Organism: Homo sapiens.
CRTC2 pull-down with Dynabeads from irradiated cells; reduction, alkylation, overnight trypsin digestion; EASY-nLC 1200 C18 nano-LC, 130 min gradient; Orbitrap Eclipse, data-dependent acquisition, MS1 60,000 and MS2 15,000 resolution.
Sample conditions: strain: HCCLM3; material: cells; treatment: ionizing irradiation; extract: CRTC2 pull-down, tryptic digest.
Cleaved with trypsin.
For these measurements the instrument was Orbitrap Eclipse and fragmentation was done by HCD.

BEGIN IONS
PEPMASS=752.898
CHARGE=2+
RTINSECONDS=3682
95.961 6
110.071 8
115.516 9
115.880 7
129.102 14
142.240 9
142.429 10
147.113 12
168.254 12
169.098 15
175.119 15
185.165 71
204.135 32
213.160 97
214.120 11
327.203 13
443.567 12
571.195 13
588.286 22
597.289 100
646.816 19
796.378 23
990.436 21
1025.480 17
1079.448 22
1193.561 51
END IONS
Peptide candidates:
  LVVPATQC(+119.00)GSLIGK (speculative)
Peak assignments:
597.289  y11^2
213.160  b2
185.165  a2
1193.561  y11
204.135  y2
796.378  y7
588.286  y11-H2O^2
646.816  y12^2
1025.480  y9
169.098  int. PA
129.102  y1-H2O
147.113  y1